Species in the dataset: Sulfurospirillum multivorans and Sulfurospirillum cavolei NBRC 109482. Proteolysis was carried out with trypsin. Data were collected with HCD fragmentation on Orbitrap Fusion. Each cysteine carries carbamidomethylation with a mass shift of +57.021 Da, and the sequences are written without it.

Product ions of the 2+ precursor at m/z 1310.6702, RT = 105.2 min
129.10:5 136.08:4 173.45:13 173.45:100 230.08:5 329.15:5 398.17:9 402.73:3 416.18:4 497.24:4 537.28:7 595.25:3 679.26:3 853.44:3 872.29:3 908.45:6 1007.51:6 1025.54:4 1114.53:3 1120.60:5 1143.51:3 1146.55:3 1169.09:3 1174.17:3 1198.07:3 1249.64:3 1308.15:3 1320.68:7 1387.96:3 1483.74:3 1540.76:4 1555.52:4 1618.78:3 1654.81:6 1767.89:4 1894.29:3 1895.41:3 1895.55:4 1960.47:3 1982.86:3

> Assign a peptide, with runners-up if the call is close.
NDVSVGPALLNGYAELVEEIAQYR
Conf.: firm, 99%
Other contenders: nothing close

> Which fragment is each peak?
537.28	y4
908.45	y7
1007.51	y8
1120.60	y9
1249.64	y10
1320.68	y11
1483.74	y12
1540.76	y13
1654.81	y14
1767.89	y15
230.08	b2
329.15	b3
416.18	b4
853.44	b9
398.17	b4-H2O
497.24	b5-H2O
136.08	Imm-Y

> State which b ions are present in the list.
b2, b3, b4 and b9.

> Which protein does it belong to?
Membrane protein (SMUL_2650, A0AA86ANE2, Sulfurospirillum multivorans), residues 133 to 156.